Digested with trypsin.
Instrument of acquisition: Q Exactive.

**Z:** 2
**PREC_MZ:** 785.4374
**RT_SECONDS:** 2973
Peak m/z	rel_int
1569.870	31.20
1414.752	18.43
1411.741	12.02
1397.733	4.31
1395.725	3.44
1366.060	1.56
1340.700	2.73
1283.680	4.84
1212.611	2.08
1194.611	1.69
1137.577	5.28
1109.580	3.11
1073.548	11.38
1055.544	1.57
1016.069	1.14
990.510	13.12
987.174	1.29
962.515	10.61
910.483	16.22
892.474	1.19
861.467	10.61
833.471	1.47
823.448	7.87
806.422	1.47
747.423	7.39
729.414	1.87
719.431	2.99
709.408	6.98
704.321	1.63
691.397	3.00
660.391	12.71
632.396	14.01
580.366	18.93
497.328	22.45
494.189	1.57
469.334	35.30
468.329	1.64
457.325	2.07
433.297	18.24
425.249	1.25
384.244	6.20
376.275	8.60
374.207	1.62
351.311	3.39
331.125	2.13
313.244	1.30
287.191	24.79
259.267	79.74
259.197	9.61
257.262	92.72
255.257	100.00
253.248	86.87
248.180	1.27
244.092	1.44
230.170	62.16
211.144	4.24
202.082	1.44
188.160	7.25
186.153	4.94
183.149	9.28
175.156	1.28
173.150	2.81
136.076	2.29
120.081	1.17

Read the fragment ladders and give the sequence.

The uncharged mass of the precursor at m/z 785.4374 (2+) is 1568.860 Da.

We read the y series from the C-terminus, starting from water plus a proton (19.018):
y1 376.275: +357.257 = K(+229.16)
y2 433.297: +57.022 = G
y3 580.366: +147.069 = F
y4 709.408: +129.042 = E
y5 823.448: +114.040 = N
y6 910.483: +87.035 = S
y7 1073.548: +163.065 = Y
y9 1283.680: +210.132 = a gap (could be L/I + P, in either order)
Step from the final y ion to the whole peptide (MH+): 286.19 = G with the terminal +229.16

b series, N-terminal end first, starting from the mass of a proton (1.007):
b1 287.191: +286.184 = G with the terminal +229.16
b2 384.244: +97.053 = P
b3 497.328: +113.084 = L/I
b4 660.391: +163.063 = Y
b5 747.423: +87.032 = S
b6 861.467: +114.044 = N
b7 990.510: +129.043 = E
b8 1137.577: +147.067 = F
Subtracting water and the last b ion from MH+: 414.28 = a gap (could be G + K(+229.16), in either order)

The match is the peptide [TMT6plex]-GPIYSNEFGK[TMT6plex]. Its calculated mass is 1568.860 Da. Caveat: nothing in these steps tells L from I.

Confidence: very strong, 99%
Fragment assignments: tag ion = 230.17 | a3 = 469.33 | precursor = 1569.87 | b1 = 287.19 | b3 = 497.33 | y3 = 580.37 | y2 = 433.30 | y6 = 910.48 | a4 = 632.40 | b7 = 990.51 | b4 = 660.39 | y7 = 1073.55 | b6 = 861.47 | a7 = 962.52 | a1 = 259.20 | y1 = 376.28 | y5 = 823.45 | b5 = 747.42 | y4 = 709.41 | b2 = 384.24 | b8 = 1137.58 | y9 = 1283.68 | a8 = 1109.58 | y4-H2O = 691.40 | a5 = 719.43 | Y immonium = 136.08 | SNE internal = 331.13 | b5-H2O = 729.41 | PIYSNE internal = 704.32 | PIY internal = 374.21 | YSNE internal = 494.19 | y7-H2O = 1055.54 | y5-NH3 = 806.42 | a6 = 833.47 | y6-H2O = 892.47 | F immonium = 120.08